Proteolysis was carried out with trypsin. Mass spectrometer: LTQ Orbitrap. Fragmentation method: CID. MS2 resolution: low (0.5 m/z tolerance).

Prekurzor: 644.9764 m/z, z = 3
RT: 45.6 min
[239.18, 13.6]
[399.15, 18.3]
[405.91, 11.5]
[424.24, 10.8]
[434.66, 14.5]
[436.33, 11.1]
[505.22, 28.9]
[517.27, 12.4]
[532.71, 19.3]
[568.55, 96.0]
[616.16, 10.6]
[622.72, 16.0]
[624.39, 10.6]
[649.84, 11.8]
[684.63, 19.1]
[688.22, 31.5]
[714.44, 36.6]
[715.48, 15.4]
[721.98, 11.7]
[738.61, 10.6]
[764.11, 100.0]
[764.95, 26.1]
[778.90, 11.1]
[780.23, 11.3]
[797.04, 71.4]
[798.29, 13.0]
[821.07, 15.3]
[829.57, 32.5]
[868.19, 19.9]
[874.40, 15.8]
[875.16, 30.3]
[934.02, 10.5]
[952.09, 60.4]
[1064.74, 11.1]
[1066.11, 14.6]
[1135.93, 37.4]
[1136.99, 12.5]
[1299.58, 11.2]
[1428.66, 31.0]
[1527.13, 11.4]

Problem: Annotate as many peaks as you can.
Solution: y6(2+) = 399.15 | y3 = 405.91 | y7(2+) = 434.66 | y4 = 505.22 | b10(2+) = 568.55 | y5-H2O = 616.16 | b12(2+) = 714.44 | b13(2+) = 764.11 | y6-NH3 = 780.23 | y6 = 797.04 | b14-H2O(2+) = 821.07 | b14(2+) = 829.57 | y7 = 868.19 | y14(2+) = 875.16 | b8 = 952.09 | b11 = 1299.58 | b12 = 1428.66

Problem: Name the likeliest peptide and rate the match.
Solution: LADMTYQELAYEVMQK - very high, 99%

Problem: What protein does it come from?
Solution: Threonine synthase (C8U37_11926, A0A2T5IDU3), residues 46 to 61.